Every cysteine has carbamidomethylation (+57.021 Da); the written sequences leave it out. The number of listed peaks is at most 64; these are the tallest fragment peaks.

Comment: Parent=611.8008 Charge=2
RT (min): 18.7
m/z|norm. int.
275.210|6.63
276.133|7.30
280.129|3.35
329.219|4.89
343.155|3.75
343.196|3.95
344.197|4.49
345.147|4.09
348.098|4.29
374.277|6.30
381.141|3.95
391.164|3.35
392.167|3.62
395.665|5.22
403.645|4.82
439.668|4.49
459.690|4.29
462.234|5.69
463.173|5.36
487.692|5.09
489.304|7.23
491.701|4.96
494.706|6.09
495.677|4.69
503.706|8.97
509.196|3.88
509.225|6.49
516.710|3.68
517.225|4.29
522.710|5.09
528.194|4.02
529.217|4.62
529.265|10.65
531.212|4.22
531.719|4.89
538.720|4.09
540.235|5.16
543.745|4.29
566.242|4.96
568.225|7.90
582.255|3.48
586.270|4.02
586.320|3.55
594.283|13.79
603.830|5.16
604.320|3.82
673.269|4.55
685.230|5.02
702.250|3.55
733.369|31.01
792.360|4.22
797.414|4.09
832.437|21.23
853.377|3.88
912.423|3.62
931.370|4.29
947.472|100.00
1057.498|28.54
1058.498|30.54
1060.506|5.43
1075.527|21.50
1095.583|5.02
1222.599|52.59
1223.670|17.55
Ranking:
1. FQDVEDDVKK, probability 0.99
Calculated monoisotopic mass: 1221.5877 Da
Error: -0.6 ppm
Explained intensity: 58%
Bonds covered: 8 of 9
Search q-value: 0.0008
From protein: Inosine-5'-monophosphate dehydrogenase (guaB, A0A1M7C5P0)
Stretches of unproven order: none
Ion assignments: 275.21 -> y2; 276.13 -> b2; 343.20 -> internal DVK; 374.28 -> y3; 391.16 -> b3; 489.30 -> y4; 529.27 -> y9-H2O²⁺; 586.32 -> y5-H2O; 604.32 -> y5; 733.37 -> y6; 832.44 -> y7; 931.37 -> b8-NH3; 947.47 -> y8; 1057.50 -> y9-H2O; 1058.50 -> b9-H2O; 1075.53 -> y9; 1222.60 -> p

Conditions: The sample material stems from Flavobacterium johnsoniae. Enzyme used for proteolysis: trypsin. The mass spectrometer used for acquisition was timsTOF Pro.